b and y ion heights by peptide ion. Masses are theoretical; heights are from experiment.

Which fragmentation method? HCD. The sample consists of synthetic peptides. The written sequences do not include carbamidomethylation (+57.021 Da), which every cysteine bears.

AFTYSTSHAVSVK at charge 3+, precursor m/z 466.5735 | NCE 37
(147.113 100) <y1>
(219.113 82) <b2>
(246.181 28) <y2>
(320.160 9) <b3>
(320.692 27) <y6²⁺>
(333.213 54) <y3>
(364.208 21) <y7²⁺>
(414.732 18) <y8²⁺>
(432.282 41) <y4>
(448.201 6) <b8²⁺>
(458.248 46) <y9²⁺>
(503.319 56) <y5>
(539.780 14) <y10²⁺>
(590.304 4) <y11²⁺>
(640.378 29) <y6>
(727.410 33) <y7>
(828.457 23) <y8>
(915.489 55) <y9>
(1078.553 5) <y10>

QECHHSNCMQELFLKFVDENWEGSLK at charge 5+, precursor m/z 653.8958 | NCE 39
(147.113 78) <y1>
(258.108 23) <b2>
(260.197 38) <y2>
(347.229 17) <y3>
(360.190 8) <y6²⁺>
(404.250 100) <y4>
(438.159 8) <b10³⁺>
(447.170 13) <b7²⁺>
(527.185 29) <b8²⁺>
(533.293 70) <y5>
(592.705 30) <b9²⁺>
(656.734 19) <b10²⁺>
(719.372 34) <y6>
(721.256 28) <b11²⁺>
(779.289 9) <b6>
(833.415 11) <y7>
(851.332 12) <b13²⁺>

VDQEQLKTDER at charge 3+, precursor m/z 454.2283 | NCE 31
(175.119 9) <y1>
(215.103 12) <b2>
(260.622 1) <y4²⁺>
(304.162 79) <y2>
(324.669 3) <y5²⁺>
(343.161 1) <b3>
(381.211 1) <y6²⁺>
(419.188 5) <y3>
(445.241 4) <y7²⁺>
(472.204 1) <b4>
(509.762 13) <y8²⁺>
(520.236 22) <y4>
(573.791 23) <y9²⁺>
(600.262 1) <b5>
(631.305 100) <y10²⁺>
(648.331 23) <y5>
(761.415 16) <y6>
(889.474 10) <y7>
(1018.516 7) <y8>

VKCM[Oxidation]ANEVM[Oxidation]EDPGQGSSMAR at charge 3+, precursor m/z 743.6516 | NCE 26
(175.119 4) <y1>
(228.171 3) <b2>
(246.156 4) <y2>
(425.183 5) <b7²⁺>
(445.711 94) <y9²⁺>
(464.229 5) <y4>
(474.717 5) <b8²⁺>
(503.225 11) <y10²⁺>
(535.237 5) <b4>
(548.235 11) <b9²⁺>
(551.261 7) <y5>
(606.274 4) <b5>
(608.282 41) <y6>
(612.757 7) <b10²⁺>
(641.264 9) <y12²⁺>
(670.270 48) <b11²⁺>
(718.796 2) <b12²⁺>
(720.317 5) <b6>
(736.341 9) <y7>
(747.307 2) <b13²⁺>
(793.362 17) <y8>
(811.336 9) <b14²⁺>
(812.341 1) <y15²⁺>
(839.847 2) <b15²⁺>
(849.359 12) <b7>
(890.415 100) <y9>
(948.428 23) <b8>
(1005.442 16) <y10>
(1095.463 4) <b9>
(1134.484 14) <y11>
(1224.506 5) <b10>
(1281.520 6) <y12>
(1339.533 23) <b11>

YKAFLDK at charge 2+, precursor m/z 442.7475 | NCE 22
(147.113 8) <y1>
(262.140 6) <y2>
(292.166 23) <b2>
(361.216 12) <y6²⁺>
(363.203 4) <b3>
(369.695 1) <b6²⁺>
(375.224 4) <y3>
(510.271 1) <b4>
(522.292 10) <y4>
(593.329 100) <y5>
(623.355 2) <b5>
(721.424 14) <y6>
(738.382 9) <b6>

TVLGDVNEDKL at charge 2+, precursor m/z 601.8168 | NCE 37
(132.102 2) <y1>
(201.123 100) <b2>
(260.197 24) <y2>
(314.207 3) <b3>
(359.193 1) <y6²⁺>
(371.229 1) <b4>
(375.224 18) <y3>
(486.256 11) <b5>
(501.759 1) <y9²⁺>
(504.266 10) <y4>
(618.309 22) <y5>
(699.367 2) <b7>
(717.378 17) <y6>
(832.405 8) <y7>
(889.426 38) <y8>
(1002.510 34) <y9>
(1101.579 1) <y10>

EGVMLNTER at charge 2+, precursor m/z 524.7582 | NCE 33
(175.119 79) <y1>
(187.071 33) <b2>
(286.140 19) <b3>
(304.162 13) <y2>
(405.209 15) <y3>
(519.252 78) <y4>
(632.336 100) <y5>
(763.377 98) <y6>
(862.445 11) <y7>
(919.467 8) <y8>

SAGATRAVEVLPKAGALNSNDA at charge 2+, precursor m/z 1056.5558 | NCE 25
(319.125 1) <y3>
(406.157 1) <y4>
(520.200 4) <y5>
(544.284 3) <b6>
(615.321 1) <b7>
(633.284 5) <y6>
(704.899 1) <b15²⁺>
(714.389 9) <b8>
(740.418 2) <b16²⁺>
(761.342 8) <y8>
(796.960 2) <b17²⁺>
(832.380 9) <y9>
(843.432 11) <b9>
(853.981 10) <b18²⁺>
(862.968 1) <y17²⁺>
(897.497 4) <b19²⁺>
(913.492 1) <y18²⁺>
(942.500 26) <b10>
(954.518 11) <b20²⁺>
(960.474 2) <y10>
(977.521 6) <y20²⁺>
(1012.032 73) <b21²⁺>
(1055.584 100) <b11>
(1057.527 72) <y11>
(1152.637 2) <b12>
(1170.611 13) <y12>
(1269.680 4) <y13>
(1280.732 11) <b13>
(1351.769 9) <b14>
(1398.722 3) <y14>
(1408.791 1) <b15>
(1479.828 3) <b16>
(1568.828 1) <y16>
(1592.912 2) <b17>

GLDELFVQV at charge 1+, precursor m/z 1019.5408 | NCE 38
(118.086 4) <y1>
(171.113 46) <b2>
(246.145 17) <y2>
(286.140 100) <b3>
(415.182 63) <b4>
(528.266 11) <b5>
(675.335 3) <b6>

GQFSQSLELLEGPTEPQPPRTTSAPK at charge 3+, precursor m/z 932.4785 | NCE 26
(147.113 5) <y1>
(186.087 2) <b2>
(244.166 36) <y2>
(315.203 3) <y3>
(420.188 19) <b4>
(477.772 13) <y9²⁺>
(548.246 9) <b5>
(590.328 21) <y11²⁺>
(635.278 9) <b6>
(654.849 4) <y12²⁺>
(748.362 10) <b7>
(753.899 32) <y14²⁺>
(782.410 100) <y15²⁺>
(846.931 61) <y16²⁺>
(877.405 14) <b8>
(903.473 58) <y17²⁺>
(954.537 16) <y9>
(960.015 41) <y18²⁺>
(990.489 11) <b9>
(1024.537 59) <y19²⁺>
(1081.079 32) <y20²⁺>
(1103.573 10) <b10>
(1124.595 45) <y21²⁺>
(1179.648 25) <y11>
(1188.624 38) <y22²⁺>
(1232.616 6) <b11>

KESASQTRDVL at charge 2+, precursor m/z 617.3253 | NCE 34
(132.102 22) <y1>
(231.170 3) <y2>
(258.145 14) <b2>
(345.177 8) <b3>
(416.214 5) <b4>
(444.730 4) <b8²⁺>
(502.244 33) <b9²⁺>
(551.778 33) <b10²⁺>
(603.346 9) <y5>
(631.305 3) <b6>
(731.405 10) <y6>
(818.437 28) <y7>
(889.474 20) <y8>
(976.506 100) <y9>
(1105.548 56) <y10>